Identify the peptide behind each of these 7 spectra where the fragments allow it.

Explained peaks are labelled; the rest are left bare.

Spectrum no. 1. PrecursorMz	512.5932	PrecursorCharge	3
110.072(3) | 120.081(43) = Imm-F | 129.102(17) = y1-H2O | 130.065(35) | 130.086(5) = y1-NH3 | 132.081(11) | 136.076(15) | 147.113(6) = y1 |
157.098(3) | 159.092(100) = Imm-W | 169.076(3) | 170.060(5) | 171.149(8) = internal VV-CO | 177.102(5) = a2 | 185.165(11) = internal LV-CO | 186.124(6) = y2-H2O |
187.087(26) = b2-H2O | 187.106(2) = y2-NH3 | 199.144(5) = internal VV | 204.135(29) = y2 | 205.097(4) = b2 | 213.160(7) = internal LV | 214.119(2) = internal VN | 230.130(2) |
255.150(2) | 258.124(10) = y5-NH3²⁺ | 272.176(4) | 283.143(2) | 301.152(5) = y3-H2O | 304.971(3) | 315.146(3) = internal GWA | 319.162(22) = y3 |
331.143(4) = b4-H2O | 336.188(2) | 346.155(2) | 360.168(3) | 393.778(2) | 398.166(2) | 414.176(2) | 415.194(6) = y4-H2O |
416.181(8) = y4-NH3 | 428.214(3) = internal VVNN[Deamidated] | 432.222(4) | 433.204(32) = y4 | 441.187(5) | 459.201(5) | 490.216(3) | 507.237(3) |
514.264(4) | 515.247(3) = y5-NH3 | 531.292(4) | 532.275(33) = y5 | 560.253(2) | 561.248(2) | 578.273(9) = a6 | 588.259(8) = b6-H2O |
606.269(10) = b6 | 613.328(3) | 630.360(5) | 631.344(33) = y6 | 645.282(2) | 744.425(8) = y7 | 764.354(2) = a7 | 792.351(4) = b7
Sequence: FGSGWAWLVVNN[Deamidated]GK (very strong)
Chemical formula: C73H102N18O19
Calculated mass: 1534.7569 Da
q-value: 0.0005

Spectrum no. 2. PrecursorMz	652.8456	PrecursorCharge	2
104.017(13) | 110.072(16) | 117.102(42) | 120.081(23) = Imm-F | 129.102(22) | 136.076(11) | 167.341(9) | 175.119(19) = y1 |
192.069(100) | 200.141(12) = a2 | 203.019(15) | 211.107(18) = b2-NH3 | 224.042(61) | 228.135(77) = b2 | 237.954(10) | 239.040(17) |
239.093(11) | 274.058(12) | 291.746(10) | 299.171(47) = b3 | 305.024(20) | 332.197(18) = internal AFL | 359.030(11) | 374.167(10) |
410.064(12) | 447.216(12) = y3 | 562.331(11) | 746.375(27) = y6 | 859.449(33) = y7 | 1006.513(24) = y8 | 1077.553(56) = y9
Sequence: VQAFLALDE[Methyl]ER (weak); else VQAFLALDEE[Methyl]R (weak)
These differ only in where the modification sits.

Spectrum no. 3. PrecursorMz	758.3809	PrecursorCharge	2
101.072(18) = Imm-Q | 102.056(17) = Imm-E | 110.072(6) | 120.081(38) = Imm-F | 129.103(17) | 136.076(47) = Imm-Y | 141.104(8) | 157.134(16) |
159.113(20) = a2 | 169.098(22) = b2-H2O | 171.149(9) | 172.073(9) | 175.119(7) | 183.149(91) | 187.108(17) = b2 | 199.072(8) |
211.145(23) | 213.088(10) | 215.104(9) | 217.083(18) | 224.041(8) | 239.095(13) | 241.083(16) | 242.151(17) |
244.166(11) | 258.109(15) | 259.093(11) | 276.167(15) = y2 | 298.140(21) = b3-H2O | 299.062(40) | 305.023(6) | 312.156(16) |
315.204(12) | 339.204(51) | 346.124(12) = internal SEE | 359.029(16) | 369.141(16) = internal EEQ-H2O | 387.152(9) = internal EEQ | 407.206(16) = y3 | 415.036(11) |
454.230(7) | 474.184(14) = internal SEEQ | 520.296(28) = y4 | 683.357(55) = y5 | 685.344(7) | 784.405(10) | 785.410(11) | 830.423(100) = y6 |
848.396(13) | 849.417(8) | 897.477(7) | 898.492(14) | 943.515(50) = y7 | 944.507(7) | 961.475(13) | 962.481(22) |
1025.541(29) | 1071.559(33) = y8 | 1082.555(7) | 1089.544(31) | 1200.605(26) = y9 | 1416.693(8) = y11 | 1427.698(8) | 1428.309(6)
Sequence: VSEEQLFYLMSR[Methyl] (weak)

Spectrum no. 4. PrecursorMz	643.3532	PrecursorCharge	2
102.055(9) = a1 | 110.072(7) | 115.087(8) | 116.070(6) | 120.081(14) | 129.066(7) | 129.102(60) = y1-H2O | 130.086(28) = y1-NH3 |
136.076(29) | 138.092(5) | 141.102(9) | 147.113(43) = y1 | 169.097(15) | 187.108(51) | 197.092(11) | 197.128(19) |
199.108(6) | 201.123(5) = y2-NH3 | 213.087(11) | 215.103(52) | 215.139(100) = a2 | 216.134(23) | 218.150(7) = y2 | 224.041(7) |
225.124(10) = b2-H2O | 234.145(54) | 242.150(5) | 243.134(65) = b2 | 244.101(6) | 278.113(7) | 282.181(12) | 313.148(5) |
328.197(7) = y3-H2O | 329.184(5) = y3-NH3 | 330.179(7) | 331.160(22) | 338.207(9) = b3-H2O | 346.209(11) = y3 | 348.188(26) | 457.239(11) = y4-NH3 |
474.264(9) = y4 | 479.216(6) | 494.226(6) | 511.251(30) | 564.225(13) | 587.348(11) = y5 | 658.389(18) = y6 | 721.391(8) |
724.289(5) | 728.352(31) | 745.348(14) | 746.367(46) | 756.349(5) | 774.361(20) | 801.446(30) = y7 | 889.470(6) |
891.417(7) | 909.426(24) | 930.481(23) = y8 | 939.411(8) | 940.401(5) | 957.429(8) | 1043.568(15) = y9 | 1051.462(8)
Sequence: EILEE[Methyl]ALQQAK (strong)
Chemical formula: C56H96N14O20
Calculated mass: 1284.6925 Da
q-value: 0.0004

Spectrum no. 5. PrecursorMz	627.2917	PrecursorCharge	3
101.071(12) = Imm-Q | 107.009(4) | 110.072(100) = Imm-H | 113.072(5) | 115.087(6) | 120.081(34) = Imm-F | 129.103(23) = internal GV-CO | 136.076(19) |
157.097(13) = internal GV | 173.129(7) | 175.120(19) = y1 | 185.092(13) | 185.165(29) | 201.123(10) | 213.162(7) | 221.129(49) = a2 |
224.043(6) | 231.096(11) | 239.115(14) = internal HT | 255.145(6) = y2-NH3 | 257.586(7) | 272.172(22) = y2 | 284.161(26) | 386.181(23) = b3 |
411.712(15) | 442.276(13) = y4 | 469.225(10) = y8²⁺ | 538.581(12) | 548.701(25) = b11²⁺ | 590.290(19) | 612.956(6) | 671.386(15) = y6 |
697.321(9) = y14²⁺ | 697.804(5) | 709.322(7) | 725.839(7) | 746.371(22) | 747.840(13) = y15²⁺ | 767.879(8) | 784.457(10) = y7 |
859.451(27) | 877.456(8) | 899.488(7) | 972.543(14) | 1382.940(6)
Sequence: TFHTGGVAGDDITQGLPR + a calcium ion in place of two protons (+37.947 Da) (site open) (weak)

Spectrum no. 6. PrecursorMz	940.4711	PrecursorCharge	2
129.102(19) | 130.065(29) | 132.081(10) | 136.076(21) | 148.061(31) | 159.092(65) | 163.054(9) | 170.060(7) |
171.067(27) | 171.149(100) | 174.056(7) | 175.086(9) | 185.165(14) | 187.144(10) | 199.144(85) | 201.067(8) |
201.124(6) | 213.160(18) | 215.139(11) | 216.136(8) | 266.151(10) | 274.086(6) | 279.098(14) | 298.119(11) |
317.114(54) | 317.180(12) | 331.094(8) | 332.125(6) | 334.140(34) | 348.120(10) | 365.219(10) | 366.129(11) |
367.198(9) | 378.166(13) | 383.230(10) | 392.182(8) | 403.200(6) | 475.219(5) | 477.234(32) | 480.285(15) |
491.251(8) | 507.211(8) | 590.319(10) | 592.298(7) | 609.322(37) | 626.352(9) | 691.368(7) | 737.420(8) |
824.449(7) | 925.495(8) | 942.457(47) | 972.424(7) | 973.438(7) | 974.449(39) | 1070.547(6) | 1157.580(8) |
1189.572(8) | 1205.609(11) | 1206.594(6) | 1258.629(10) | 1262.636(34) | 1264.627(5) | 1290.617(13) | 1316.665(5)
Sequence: no confident match

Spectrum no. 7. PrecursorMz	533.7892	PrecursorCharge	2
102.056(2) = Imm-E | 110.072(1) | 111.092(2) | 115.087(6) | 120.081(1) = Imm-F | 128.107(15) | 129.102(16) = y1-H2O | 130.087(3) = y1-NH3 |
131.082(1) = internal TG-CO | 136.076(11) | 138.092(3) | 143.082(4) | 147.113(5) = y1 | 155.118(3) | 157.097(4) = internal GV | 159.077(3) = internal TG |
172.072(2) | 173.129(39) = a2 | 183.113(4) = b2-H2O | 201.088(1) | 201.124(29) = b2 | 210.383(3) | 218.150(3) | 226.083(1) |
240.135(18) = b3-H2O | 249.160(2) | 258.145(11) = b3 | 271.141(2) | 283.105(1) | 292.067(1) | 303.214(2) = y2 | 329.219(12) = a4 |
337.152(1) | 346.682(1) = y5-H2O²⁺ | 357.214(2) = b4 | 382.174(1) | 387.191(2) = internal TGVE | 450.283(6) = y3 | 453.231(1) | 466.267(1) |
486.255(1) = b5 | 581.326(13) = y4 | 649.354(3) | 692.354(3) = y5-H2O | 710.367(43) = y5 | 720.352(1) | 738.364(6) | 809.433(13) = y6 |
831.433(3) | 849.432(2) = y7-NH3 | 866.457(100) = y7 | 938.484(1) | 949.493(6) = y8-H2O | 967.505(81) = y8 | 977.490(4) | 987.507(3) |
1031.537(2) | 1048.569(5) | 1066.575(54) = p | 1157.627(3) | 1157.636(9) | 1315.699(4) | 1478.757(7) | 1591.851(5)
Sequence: VTGVEMFRK (very strong)
Chemical formula: C47H79N13O13S
Calculated mass: 1065.5641 Da
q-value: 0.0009

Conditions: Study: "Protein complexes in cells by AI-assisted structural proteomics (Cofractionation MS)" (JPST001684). Species of origin: Bacillus subtilis subsp. subtilis str. 168. The proteins underwent trypsin digestion. The instrument was Q Exactive.